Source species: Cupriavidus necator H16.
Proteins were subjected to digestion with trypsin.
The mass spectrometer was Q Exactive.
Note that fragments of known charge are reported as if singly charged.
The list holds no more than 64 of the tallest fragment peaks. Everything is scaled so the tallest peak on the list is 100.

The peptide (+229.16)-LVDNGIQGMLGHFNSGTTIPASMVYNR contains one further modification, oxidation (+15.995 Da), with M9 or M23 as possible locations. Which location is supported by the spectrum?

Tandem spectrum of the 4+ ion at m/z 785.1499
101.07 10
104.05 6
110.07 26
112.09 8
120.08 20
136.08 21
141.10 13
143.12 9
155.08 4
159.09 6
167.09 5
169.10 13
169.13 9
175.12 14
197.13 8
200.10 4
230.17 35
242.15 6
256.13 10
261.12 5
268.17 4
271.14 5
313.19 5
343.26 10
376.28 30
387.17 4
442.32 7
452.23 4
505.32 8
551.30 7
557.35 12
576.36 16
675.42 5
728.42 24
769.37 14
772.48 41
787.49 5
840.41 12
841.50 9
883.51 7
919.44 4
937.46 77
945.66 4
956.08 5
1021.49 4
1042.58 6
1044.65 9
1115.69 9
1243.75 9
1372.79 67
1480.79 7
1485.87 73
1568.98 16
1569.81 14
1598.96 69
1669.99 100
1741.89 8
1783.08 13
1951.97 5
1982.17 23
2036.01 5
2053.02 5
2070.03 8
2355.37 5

What is seen for y6 at 769.37, y7 at 840.41 and y8 at 937.46 fits M9 and does not fit M23. The modification resides on M9; written in full, (+229.16)-LVDNGIQGM(+15.99)LGHFNSGTTIPASMVYNR.

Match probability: 98%
Matched peaks: 175.12 is y1; 452.23 is y3; 551.30 is y4; 769.37 is y6; 840.41 is y7; 937.46 is y8; 343.26 is b1; 442.32 is b2; 557.35 is b3; 728.42 is b5; 841.50 is b6; 1480.79 is b12; 1741.89 is b14; 919.44 is y8-H2O; 2070.03 is b18-H2O; 256.13 is internal PAS; 387.17 is internal PASM; 101.07 is immonium Q; 104.05 is immonium M; 110.07 is immonium H; 112.09 is immonium R-NH3; 120.08 is immonium F; 136.08 is immonium Y; 230.17 is tag ion